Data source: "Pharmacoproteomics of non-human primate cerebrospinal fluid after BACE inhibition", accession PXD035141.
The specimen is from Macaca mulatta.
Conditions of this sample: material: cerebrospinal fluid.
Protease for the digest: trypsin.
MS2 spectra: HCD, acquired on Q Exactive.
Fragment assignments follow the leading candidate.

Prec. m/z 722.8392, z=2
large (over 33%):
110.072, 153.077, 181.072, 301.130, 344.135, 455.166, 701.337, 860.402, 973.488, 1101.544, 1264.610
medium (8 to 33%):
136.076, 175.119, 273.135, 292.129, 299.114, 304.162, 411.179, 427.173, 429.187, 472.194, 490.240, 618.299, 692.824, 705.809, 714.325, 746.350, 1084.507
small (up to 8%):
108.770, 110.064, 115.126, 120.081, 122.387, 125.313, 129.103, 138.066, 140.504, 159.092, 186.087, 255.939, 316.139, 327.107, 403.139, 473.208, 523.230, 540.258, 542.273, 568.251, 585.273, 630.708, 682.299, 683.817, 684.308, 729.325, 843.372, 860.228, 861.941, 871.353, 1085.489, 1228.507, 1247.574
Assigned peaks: y1 (175.119), y2 (304.162), y3 (490.240), y4 (618.299), y5 (746.350), y6 (860.402), y7 (973.488), y8 (1101.544), y9 (1264.610), b1 (181.072), b2 (344.135), b3 (472.194), b4 (585.273), y5-NH3 (729.325), y6-NH3 (843.372), y8-NH3 (1084.507), y8-H2O^2+ (542.273), y9-NH3 (1247.574), b3-NH3 (455.166), b4-NH3 (568.251), b5-NH3 (682.299), a1 (153.077), a2 (316.139), prec-NH3^2+ (714.325), internal YQ (292.129), imm(H) (110.072), imm(Y) (136.076), imm(W) (159.092)
Top hit: (+43.01)-HYQINQQWER (confidence 90%)
PTMs: carbamylation on the N-terminus
Chemical formula: C63H89N21O19
Calculated mass: 1443.6644 Da
Precursor mass error: -0.4 ppm
Bonds covered: 9 of 9
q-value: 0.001
Observed mass: 1443.664 Da
Order not fixed by the main ion series: none